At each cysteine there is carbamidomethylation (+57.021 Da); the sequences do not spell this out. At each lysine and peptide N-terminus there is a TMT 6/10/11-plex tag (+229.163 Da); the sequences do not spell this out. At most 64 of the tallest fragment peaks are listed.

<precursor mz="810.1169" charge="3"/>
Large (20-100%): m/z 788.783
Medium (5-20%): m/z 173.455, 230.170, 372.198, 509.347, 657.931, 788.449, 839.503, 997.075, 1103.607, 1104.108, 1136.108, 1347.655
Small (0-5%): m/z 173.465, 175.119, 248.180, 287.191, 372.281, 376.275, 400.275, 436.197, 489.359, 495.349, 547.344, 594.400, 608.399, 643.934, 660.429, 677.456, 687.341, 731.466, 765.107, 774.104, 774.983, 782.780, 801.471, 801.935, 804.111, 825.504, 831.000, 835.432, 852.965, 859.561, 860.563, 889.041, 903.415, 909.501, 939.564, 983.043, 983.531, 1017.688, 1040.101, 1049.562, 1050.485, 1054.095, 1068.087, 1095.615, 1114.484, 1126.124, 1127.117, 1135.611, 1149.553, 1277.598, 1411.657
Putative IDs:
* GLFIKPTVFSEVTDNM(ox)R, probability 99%
Monoisotopic mass: 2427.3238 Da
Precursor error: +2.1 ppm
Bond coverage: 15 of 16
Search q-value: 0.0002
Source protein: Retinaldehyde dehydrogenase 3 (ALDH1A3, P47895)
Residues: 390-406
Order not fixed by the main ion series: P6-T7
Ion assignments: [(175.119, "y1"), (436.197, "y3"), (1114.484, "y9"), (1411.657, "y12"), (287.191, "b1"), (400.275, "b2"), (547.344, "b3"), (660.429, "b4"), (1017.688, "b5"), (509.347, "b5++"), (608.399, "b7++"), (657.931, "b8++"), (731.466, "b9++"), (774.983, "b10++"), (839.503, "b11++"), (889.041, "b12++"), (939.564, "b13++"), (997.075, "b14++"), (1054.095, "b15++"), (372.198, "y3-CH4SO"), (687.341, "y6-CH4SO"), (903.415, "y8-CH4SO"), (1050.485, "y9-CH4SO"), (1149.553, "y10-CH4SO"), (1347.655, "y12-CH4SO"), (372.281, "a2"), (788.783, "precursor-CH4SO+++"), (804.111, "precursor-H2O+++"), (230.170, "cleaved tag")]

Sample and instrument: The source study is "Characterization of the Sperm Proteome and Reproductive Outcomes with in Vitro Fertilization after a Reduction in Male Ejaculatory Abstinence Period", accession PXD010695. The sample was prepared from Homo sapiens. Sample conditions: material: sperm from semen; clinical group: normal. The enzyme used for digestion was trypsin. For these measurements the instrument was Orbitrap Fusion and fragmentation was done by HCD.